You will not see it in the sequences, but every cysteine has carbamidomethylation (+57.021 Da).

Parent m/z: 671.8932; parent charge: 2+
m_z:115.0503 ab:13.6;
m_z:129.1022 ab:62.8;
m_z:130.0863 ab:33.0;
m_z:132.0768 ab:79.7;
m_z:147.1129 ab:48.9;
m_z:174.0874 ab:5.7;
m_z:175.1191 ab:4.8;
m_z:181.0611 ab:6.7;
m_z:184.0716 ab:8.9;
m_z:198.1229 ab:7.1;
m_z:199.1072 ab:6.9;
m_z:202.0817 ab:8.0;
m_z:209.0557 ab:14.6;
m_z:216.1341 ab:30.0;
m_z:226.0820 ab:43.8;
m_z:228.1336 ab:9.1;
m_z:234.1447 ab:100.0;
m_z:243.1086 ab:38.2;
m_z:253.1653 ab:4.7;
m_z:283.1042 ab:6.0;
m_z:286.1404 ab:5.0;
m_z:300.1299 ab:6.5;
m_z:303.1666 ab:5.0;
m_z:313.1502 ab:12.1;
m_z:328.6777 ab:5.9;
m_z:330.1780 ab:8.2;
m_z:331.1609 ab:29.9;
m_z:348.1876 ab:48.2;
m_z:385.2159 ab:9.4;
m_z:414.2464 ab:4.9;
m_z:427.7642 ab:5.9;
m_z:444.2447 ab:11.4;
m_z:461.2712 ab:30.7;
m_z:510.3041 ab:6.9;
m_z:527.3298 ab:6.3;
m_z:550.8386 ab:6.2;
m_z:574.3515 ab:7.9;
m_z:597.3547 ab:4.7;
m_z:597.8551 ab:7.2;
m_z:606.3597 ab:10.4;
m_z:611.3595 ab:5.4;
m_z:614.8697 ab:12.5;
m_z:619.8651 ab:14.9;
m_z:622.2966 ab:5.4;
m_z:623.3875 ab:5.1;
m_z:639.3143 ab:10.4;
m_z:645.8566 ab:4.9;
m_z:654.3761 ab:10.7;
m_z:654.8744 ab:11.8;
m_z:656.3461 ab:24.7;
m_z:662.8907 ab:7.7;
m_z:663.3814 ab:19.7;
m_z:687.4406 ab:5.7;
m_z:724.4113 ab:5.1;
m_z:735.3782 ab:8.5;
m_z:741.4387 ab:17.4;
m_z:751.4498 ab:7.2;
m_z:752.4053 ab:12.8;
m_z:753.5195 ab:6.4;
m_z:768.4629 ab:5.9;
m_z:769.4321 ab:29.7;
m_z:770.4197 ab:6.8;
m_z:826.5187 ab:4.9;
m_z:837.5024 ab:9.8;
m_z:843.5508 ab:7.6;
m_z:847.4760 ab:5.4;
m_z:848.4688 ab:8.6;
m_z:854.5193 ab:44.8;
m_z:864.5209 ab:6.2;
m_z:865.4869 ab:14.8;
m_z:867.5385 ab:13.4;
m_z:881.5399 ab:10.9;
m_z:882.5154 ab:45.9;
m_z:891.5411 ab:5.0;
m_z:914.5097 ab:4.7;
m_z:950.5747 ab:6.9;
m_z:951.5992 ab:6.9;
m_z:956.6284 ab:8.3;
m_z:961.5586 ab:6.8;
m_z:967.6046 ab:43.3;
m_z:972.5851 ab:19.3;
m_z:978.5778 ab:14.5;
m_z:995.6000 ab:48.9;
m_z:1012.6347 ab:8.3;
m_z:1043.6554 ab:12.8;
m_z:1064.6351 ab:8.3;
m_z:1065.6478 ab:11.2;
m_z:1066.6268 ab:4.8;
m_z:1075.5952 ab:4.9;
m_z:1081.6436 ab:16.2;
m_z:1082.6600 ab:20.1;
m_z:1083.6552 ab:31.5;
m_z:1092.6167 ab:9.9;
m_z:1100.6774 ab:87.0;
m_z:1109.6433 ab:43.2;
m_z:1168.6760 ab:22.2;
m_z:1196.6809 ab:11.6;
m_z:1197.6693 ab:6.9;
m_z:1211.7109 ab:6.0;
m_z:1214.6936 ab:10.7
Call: NQGSLRLILNSK
Posterior probability: 99%
Alternatives: -
Monoisotopic mass: 1341.7728 Da; Mass error: -0.7 ppm; Share of listed intensity explained: 72%; Order not fixed by the main ion series: L5-R6
Ion assignments:
147.1129 → y1+
234.1447 → y2+
348.1876 → y3+
461.2712 → y4+
574.3515 → y5+
687.4406 → y6+
956.6284 → y8+
1043.6554 → y9+
1100.6774 → y10+
550.8386 → y10++
614.8697 → y11++
243.1086 → b2+
300.1299 → b3+
656.3461 → b6+
328.6777 → b6++
769.4321 → b7+
385.2159 → b7++
882.5154 → b8+
995.6000 → b9+
1109.6433 → b10+
1196.6809 → b11+
129.1022 → y1-H2O+
130.0863 → y1-NH3+
216.1341 → y2-H2O+
330.1780 → y3-H2O+
331.1609 → y3-NH3+
444.2447 → y4-NH3+
826.5187 → y7-NH3+
1082.6600 → y10-H2O+
1083.6552 → y10-NH3+
1211.7109 → y11-NH3+
606.3597 → y11-NH3++
226.0820 → b2-NH3+
283.1042 → b3-NH3+
639.3143 → b6-NH3+
752.4053 → b7-NH3+
865.4869 → b8-NH3+
978.5778 → b9-NH3+
1092.6167 → b10-NH3+
741.4387 → a7+
854.5193 → a8+
967.6046 → a9+
1081.6436 → a10+
1168.6760 → a11+
662.8907 → p-H2O++
663.3814 → p-NH3++
174.0874 → int(NS-CO)
184.0716 → int(NS-H2O)
202.0817 → int(NS)
228.1336 → int(LN)
414.2464 → int(GSLR)

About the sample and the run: Sample conditions: run type: standard. Ion dissociation was performed by HCD. Sample: chemically synthesised peptides.